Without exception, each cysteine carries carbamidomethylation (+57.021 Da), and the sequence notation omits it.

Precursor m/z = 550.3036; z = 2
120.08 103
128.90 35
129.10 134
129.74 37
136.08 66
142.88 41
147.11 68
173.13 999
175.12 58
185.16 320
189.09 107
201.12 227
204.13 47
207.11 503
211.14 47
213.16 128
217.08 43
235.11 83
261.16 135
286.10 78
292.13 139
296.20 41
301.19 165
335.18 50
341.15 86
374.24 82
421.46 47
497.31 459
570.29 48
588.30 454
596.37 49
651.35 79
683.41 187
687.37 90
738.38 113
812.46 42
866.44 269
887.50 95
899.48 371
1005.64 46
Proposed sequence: SISESVPVGPK (prob. 99%)
Mass error: +0.5 ppm; Bonds covered: 7 of 10; Protein: Ubiquitin carboxyl-terminal hydrolase 5 (USP5, P45974); Protein positions: 783-793; Precursor neutral mass: 1098.593 Da; Residues whose order the peaks leave open: S1-I2, P7-V8, G9-P10
Peak identities: {"129.10": "y1-H2O", "147.11": "y1", "173.13": "a2", "189.09": "int(SE-CO)", "201.12": "b2", "217.08": "int(SE)", "296.20": "int(VPV)", "301.19": "y3", "497.31": "y5", "596.37": "y6", "683.41": "y7", "812.46": "y8", "899.48": "y9"}

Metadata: Source organism: Homo sapiens. The sample: strain: OSU-CLL; material: cells; treatment: alkyne-tagged analog 19; time: 2 h; extract: click-chemistry biotin azide streptavidin pull-down, tryptic digest. Peptides were generated by digestion with trypsin. Which instrument and fragmentation? Orbitrap Fusion Lumos and HCD.